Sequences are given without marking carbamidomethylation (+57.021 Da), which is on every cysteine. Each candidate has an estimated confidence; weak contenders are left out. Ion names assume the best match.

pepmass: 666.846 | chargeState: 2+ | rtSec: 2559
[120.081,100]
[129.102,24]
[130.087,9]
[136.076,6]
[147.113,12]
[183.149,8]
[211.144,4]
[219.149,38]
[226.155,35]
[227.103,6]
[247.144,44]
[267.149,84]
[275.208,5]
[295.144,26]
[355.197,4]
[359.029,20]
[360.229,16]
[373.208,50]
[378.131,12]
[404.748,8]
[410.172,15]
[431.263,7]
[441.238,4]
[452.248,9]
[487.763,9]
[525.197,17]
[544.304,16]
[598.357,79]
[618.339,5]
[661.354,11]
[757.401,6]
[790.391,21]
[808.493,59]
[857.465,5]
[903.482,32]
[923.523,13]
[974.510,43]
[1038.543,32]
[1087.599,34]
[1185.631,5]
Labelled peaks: immonium F (120.08) | y1-H2O (129.10) | y1-NH3 (130.09) | y1 (147.11) | PI-CO internal (183.15) | PI internal (211.14) | PK internal (226.16) | PE internal (227.10) | a2 (267.15) | b2 (295.14) | y3-H2O (355.20) | y3 (373.21) | FDD internal (378.13) | y7(2+) (404.75) | b3 (410.17) | PKPE internal (452.25) | b4 (525.20) | y5 (598.36) | y7 (808.49) | y8 (923.52) | y9 (1038.54) | y10 (1185.63)
Interpretation: FFDDPIPKPEK
Confidence: very high
Bond coverage: 7 of 10
Residues whose order the peaks leave open: P5-I6, P7-K8, P9-E10

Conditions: This one is from Homo sapiens. Fragmentation by HCD.